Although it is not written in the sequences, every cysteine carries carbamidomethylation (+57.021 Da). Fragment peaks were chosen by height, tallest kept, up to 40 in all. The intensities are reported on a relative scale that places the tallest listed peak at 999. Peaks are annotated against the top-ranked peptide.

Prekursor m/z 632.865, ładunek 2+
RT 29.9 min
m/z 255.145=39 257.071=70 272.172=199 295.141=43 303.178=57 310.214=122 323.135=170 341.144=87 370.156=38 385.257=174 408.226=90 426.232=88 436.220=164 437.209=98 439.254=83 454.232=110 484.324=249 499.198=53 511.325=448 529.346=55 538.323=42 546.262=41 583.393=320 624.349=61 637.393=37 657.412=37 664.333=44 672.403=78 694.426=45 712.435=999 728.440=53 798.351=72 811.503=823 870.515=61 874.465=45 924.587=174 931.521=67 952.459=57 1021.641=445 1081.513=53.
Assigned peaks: 712.435 y(6) | 811.503 y(7) | 511.325 y(9)++ | 1021.641 y(9) | 583.393 y(5) | 484.324 y(4) | 272.172 y(2) | 385.257 y(3) | 924.587 y(8) | 323.135 b(3)-H2O | 436.220 b(4)-H2O | 310.214 internal PLV | 454.232 b(4) | 426.232 a(4) | 341.144 b(3) | 439.254 internal PLVE | 624.349 precursor-NH3++ | 694.426 y(6)-H2O | 664.333 b(6)-H2O | 538.323 internal PLVEV | 255.145 y(2)-NH3 | 637.393 internal PLVEVV
What it could be:
- ENPLVEVVLPR (prob. 0.99)
Backbone bonds with an ion: 8 of 10
From protein: Lipoprotein (HNV28_05750, A0A7Y4MQV4)
Location: 115-125
Species: Myxococcus xanthus
Measured neutral mass: 1263.715 Da

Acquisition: The sample under study is from Myxococcus xanthus. Sample conditions: material: cells; treatment: biotin 100 µM and cephalexin 35 µg/ml; time: 4 h; medium: 1% CTT liquid medium; extract: streptavidin enrichment of biotinylated proteins, on-bead tryptic digest. Proteins were digested with trypsin. Instrument and fragmentation method: Orbitrap Exploris 480, HCD.